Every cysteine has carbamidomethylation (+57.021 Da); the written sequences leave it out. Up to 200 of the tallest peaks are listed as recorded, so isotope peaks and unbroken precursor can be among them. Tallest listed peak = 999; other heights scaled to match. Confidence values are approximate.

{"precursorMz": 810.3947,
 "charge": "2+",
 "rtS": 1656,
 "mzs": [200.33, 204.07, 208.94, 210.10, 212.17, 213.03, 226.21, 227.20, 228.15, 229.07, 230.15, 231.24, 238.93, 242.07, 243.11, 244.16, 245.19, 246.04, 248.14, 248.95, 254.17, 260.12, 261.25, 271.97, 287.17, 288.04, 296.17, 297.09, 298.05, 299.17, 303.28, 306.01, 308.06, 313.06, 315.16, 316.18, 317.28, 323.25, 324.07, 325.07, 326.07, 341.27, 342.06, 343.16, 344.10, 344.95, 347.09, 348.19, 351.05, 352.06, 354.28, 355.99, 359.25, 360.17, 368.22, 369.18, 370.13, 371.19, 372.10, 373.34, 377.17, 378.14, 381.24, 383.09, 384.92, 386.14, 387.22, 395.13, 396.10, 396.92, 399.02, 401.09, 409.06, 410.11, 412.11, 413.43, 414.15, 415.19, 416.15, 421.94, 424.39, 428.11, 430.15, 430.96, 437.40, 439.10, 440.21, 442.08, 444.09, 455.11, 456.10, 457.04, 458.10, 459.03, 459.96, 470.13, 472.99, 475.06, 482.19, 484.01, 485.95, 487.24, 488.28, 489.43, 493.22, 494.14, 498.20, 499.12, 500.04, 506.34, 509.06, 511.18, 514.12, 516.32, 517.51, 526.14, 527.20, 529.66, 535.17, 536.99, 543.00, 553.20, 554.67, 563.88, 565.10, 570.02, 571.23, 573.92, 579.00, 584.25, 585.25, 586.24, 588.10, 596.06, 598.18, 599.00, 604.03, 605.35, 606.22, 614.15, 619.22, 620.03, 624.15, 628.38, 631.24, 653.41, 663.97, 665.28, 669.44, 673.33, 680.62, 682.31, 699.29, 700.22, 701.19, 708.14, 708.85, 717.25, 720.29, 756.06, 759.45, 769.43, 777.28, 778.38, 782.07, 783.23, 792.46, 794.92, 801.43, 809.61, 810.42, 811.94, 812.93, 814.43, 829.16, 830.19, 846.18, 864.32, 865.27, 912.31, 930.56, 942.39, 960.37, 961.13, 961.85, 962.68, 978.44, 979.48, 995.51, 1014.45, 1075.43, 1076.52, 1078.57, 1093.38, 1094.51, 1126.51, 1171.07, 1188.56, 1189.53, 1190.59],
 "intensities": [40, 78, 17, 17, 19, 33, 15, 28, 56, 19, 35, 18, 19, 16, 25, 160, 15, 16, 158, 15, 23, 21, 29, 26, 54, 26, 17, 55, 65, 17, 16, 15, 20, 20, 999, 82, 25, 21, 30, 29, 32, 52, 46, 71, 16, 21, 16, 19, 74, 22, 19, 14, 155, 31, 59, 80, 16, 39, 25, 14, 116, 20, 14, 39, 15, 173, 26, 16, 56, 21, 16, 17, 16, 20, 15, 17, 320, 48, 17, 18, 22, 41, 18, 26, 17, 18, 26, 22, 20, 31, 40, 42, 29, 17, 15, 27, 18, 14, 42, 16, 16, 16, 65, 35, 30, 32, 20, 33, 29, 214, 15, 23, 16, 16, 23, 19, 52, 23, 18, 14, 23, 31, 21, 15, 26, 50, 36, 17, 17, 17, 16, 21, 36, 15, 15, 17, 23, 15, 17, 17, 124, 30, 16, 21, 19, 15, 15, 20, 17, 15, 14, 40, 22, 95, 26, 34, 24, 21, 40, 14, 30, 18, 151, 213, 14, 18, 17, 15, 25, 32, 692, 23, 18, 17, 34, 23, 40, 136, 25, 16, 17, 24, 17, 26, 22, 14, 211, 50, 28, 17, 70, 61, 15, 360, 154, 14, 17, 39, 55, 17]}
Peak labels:
- y2+, 248.14
- y3+, 377.17
- y4+, 506.34
- y5+, 619.22
- y6+, 720.29
- y7+, 777.28
- y8+, 864.32
- y9+, 978.44
- y10+, 1093.38
- b3+, 315.16
- b4+, 414.15
- b5+, 527.20
- y2-H2O+, 230.15
- y3-H2O+, 359.25
- y10-H2O+, 1075.43
- y11-H2O+, 1188.56
- b3-H2O+, 297.09
- b3-NH3+, 298.05
- b4-H2O+, 396.10
- a3+, 287.17
- a4+, 386.14
- y3+ isotope, 378.14
- b4-H2O+ isotope, 396.92
- b4+ isotope, 415.19
- y5+ isotope, 620.03
- y8+ isotope, 865.27
- y9+ isotope, 979.48
- y10+ isotope, 1094.51
ID: ADQVIDNSGTLEETK - confident
Modifications: none
Elemental formula: C66H110N18O29
Mass error: +3.8 ppm
Matched intensity: 42%
Bonds covered: 11 of 14
From protein: Dephospho-CoA kinase (coaE, O34932)
Taxon: Bacillus subtilis
Observed mass: 1618.775 Da
Stretches of unproven order: A1-Q3, T14-K15

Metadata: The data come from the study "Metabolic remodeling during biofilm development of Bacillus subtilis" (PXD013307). Sample source (organism): Bacillus subtilis subsp. subtilis NCIB 3610 = ATCC 6051 = DSM 10. Sample conditions: strain: NCIB 3610; material: pellicle biofilm cells; time: 32 h. The digesting enzyme was trypsin. Fragment ions were generated by HCD. The fragment scans are low resolution (about ±0.5 m/z).